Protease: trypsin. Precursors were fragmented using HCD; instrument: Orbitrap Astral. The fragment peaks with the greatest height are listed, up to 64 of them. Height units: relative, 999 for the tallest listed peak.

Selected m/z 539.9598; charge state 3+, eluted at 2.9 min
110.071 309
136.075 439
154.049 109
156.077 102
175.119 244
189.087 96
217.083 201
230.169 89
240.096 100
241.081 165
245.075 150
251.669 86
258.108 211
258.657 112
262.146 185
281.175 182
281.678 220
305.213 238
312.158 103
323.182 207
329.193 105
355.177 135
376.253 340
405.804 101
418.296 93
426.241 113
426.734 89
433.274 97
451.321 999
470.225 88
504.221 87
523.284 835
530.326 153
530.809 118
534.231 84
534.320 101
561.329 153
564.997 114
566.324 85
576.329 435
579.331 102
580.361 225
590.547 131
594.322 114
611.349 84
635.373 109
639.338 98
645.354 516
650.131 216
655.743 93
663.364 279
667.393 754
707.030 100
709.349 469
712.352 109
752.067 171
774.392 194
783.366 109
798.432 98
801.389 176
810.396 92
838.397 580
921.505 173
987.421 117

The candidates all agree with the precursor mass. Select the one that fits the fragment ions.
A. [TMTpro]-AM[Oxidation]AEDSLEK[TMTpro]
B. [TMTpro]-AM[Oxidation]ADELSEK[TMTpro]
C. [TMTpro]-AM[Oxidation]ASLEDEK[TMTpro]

B

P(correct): 99%
Matched peaks:
y2-H2O 2+ 281.678
tag ion 305.213
b1 376.253
y1 451.321
b2 523.284
b3-CH4SO 530.326
a3 566.324
y2 580.361
b3 594.322
b4-CH4SO 645.354
y3 667.393
b4 709.349
b5-CH4SO 774.392
a5 810.396
b5 838.397